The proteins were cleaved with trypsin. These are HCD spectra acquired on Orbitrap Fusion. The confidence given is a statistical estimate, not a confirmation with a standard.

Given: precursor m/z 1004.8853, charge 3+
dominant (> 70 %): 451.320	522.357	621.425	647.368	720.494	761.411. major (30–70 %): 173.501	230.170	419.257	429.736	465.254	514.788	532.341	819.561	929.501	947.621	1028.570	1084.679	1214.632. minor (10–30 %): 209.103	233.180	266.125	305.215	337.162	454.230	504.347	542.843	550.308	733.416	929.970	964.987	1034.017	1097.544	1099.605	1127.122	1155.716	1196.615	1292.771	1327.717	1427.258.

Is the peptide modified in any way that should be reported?
Yes, this peptide carries a TMTpro tag on the N-terminus and a TMTpro tag on K22.

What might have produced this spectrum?
1. [+304.2071]-NIDNPAVADIYTEHAHQVVVAK[+304.2071], 0.99

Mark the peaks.
y1 = 451.320, y2 = 522.357, y3 = 621.425, y4 = 720.494, y5 = 819.561, y6 = 947.621, y7 = 1084.679, y7 2+ = 542.843, y8 = 1155.716, y9 = 1292.771, b1 = 419.257, b2 = 532.341, b3 = 647.368, b4 = 761.411, b6 = 929.501, b7 = 1028.570, b8 = 1099.605, b9 = 1214.632, b10 = 1327.717, b15 2+ = 964.987, b17 2+ = 1097.544, b19 2+ = 1196.615, a2 = 504.347, a4 = 733.416, HA internal = 209.103, HQ internal = 266.125, AHQ internal = 337.162, PAVAD internal = 454.230, whole tag = 305.215

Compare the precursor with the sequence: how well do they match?
Theoretical m/z 1004.8848; mass error +0.5 ppm.